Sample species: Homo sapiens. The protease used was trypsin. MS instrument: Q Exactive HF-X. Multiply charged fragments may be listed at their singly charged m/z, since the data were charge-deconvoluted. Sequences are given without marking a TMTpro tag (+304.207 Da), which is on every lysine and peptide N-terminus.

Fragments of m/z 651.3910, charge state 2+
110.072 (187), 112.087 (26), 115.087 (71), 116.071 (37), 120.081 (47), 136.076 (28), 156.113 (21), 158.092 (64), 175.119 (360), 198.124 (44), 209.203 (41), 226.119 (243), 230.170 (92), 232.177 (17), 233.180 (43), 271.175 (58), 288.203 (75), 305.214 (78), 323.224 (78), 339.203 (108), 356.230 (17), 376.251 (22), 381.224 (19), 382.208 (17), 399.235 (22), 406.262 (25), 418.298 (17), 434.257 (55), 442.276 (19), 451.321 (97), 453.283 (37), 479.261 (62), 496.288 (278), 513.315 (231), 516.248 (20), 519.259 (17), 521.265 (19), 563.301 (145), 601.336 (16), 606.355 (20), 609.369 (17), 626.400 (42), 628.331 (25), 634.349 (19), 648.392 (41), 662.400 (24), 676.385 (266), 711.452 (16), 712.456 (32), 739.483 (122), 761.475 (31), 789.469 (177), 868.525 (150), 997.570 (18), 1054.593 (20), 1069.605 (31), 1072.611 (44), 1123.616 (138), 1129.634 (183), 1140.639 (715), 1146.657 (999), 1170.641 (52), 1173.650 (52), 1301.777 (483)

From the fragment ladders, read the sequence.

For precursor m/z 651.3910 and charge 2+: neutral mass 1300.767 Da.

y series, reading in from the C-terminus, initial value water plus a proton (19.018):
y1 175.119: +156.101 = R
y2 288.203: +113.084 = L/I
y4 513.315: +225.112 = a mass that would fit P + Q
y5 626.400: +113.085 = L/I
y6 739.483: +113.083 = L/I
y7 868.525: +129.042 = E
Remaining mass between the last y ion and MH+: 433.25 = E with the terminal +304.21

Stepping through the b ions from the N-terminus, beginning from a proton (1.007):
b1 434.257: +433.250 = E with the terminal +304.21
b2 563.301: +129.044 = E
b3 676.385: +113.084 = L/I
b4 789.469: +113.084 = L/I

These singly charged ions give only part of the sequence: EELL<gap 225.112>LR. Leu and Ile weigh the same, so both are written L.

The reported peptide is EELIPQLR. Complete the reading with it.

PQ weighs 225.111, for the gap of 225.112.
Total: 1300.768 Da calculated, 1300.767 Da from the precursor.

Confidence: 99%
Peak identities: 112.087 (Imm-R-NH3), 158.092 (y1-NH3), 175.119 (y1), 271.175 (y2-NH3), 288.203 (y2), 305.214 (cleaved tag), 339.203 (internal-IPQ), 399.235 (y3-NH3), 406.262 (a1), 434.257 (b1), 496.288 (y4-NH3), 513.315 (y4), 563.301 (b2), 609.369 (y5-NH3), 626.400 (y5), 648.392 (a3), 676.385 (b3), 739.483 (y6), 761.475 (a4), 789.469 (b4), 868.525 (y7), 1301.777 (p)